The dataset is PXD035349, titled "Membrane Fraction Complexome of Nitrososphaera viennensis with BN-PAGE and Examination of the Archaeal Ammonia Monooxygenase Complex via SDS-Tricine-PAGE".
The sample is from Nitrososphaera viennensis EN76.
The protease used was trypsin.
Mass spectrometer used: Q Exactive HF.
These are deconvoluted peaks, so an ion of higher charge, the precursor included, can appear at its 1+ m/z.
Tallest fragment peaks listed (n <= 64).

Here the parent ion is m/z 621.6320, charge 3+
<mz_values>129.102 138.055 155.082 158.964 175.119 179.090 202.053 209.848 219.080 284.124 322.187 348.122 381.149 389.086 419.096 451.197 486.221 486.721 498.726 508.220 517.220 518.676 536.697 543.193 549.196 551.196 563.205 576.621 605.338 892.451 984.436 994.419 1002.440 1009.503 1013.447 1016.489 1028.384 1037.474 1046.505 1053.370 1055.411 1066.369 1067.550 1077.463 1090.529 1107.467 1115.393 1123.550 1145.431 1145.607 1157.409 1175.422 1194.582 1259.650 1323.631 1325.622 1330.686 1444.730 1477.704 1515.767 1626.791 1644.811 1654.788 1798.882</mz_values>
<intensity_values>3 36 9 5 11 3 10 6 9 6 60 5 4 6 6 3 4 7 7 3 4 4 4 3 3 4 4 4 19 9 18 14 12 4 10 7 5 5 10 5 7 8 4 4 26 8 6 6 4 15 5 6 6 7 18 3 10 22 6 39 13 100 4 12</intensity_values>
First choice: AM[Oxidation]EANANPRPVGTTDFR (99%)
PTMs: oxidation on M2 | Elemental formula: C77H123N25O27S | Calculated monoisotopic mass: 1861.8741 Da | Mass error: +0.0 ppm | Species: Nitrososphaera viennensis | Neutral mass: 1861.874 Da | Stretches of unproven order: A1-M2, P8-R9, P10-T13, T14-D15
Matched peaks: 155.082 b2-CH4SO, 175.119 y1, 219.080 b2, 284.124 b3-CH4SO, 322.187 y2, 348.122 b3, 486.221 b9++, 892.451 y8, 1145.607 y10, 1259.650 y11, 1325.622 b13, 1330.686 y12, 1444.730 y13, 1477.704 b15-CH4SO, 1515.767 y14, 1626.791 y15-H2O, 1644.811 y15